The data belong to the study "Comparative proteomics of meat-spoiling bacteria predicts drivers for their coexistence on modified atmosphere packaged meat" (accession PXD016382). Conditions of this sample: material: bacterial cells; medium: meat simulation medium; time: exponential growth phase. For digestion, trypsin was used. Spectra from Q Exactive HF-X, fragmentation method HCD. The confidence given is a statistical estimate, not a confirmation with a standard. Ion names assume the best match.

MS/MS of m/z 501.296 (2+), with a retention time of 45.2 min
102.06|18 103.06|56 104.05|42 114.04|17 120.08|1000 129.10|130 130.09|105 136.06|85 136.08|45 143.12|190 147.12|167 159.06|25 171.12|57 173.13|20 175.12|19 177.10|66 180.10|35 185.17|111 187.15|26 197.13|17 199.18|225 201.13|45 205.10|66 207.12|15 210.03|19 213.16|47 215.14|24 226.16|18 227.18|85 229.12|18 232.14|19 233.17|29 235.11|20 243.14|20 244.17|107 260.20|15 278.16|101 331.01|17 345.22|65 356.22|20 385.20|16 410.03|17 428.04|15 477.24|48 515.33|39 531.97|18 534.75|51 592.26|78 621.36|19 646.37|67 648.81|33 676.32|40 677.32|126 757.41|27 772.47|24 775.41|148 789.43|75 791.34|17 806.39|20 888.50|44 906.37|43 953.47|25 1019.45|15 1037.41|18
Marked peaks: E immonium 102.06, M immonium 104.05, y1-H2O 129.10, y1-NH3 130.09, y1 147.12, a2 199.18, y2-H2O 226.16, b2 227.18, y2 244.17, y3 345.22, b3 356.22, y5 515.33, y6 646.37, y7-H2O 757.41, y7 775.41, y8 888.50
Assignment: LLEMGITPK (0.99)
Mods: none
Molecular formula: C45H80N10O13S
Monoisotopic mass: 1000.5627 Da
Cleavages seen: 7 of 8
Precursor neutral mass: 1000.577 Da
Residues whose order the peaks leave open: G5-I6